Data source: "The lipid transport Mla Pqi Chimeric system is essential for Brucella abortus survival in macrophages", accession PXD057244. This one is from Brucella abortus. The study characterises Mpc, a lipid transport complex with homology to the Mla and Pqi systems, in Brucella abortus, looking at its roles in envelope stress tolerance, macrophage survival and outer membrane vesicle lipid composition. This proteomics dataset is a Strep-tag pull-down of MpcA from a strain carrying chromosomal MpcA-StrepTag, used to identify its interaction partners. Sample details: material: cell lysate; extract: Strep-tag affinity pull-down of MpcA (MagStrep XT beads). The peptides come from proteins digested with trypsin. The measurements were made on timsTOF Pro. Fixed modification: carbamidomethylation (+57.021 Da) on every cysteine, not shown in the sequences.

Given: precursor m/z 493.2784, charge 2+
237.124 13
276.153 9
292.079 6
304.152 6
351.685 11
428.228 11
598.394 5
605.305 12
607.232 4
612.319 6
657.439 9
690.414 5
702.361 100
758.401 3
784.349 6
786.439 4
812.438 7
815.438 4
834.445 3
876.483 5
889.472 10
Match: AVLPGMLER
ID confidence: 0.90
Modifications: none; Elemental formula: C43H76N12O12S; Theoretical neutral mass: 984.5426 Da; Mass error: -0.4 ppm; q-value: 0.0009
Peak assignments: {"351.685": "y6++", "605.305": "y5", "702.361": "y6", "815.438": "y7"}